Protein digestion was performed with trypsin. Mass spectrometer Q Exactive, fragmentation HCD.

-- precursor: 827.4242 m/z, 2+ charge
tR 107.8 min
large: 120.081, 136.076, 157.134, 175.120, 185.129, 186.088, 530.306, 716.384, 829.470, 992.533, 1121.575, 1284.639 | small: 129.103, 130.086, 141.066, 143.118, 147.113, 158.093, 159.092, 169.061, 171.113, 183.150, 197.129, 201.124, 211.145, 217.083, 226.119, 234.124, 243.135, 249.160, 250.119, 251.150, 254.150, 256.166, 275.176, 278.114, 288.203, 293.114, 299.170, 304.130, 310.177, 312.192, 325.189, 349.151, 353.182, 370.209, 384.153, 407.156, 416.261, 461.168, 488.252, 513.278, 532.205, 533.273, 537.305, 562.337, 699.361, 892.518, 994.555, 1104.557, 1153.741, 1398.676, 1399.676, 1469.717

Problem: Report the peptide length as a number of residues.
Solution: Residues: 13.

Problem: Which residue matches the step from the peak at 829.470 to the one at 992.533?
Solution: Peak-to-peak difference 163.063; matches tyrosine (Y), residue mass 163.063.

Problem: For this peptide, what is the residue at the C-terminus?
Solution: Arginine (R).

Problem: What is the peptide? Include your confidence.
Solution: AIANYEYLWNQIR, probability 0.99

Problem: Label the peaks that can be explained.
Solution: 175.12: y1 +R, 288.20: y2 +I, 416.26: y3 +Q, 530.31: y4 +N, 716.38: y5 +W, 829.47: y6 +L, 992.53: y7 +Y, 1121.58: y8 +E, 1284.64: y9 +Y, 1398.68: y10 +N, 1469.72: y11 +A, 185.13: b2 +AI, 256.17: b3 +A, 370.21: b4 +N, 533.27: b5 +Y, 158.09: y1-NH3, 513.28: y4-NH3, 699.36: y5-NH3, 488.25: y7-NH3++, 1104.56: y8-NH3, 353.18: b4-NH3, 157.13: a2, 186.09: int. AN, 250.12: int. NY-CO, 278.11: int. NY, 293.11: int. YE, 299.17: int. IAN, 349.15: int. ANY, 407.16: int. NYE, 136.08: imm. Y, 159.09: imm. W, 1399.68: y10 isotope

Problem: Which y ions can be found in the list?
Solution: y1, y2, y3, y4, y5, y6, y7, y8, y9, y10 and y11.

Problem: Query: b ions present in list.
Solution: b2, b3, b4 and b5.

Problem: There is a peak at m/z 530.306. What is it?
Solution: m/z 530.306 is due to y4, that is, the last 4 residues (NQIR), charge 1+.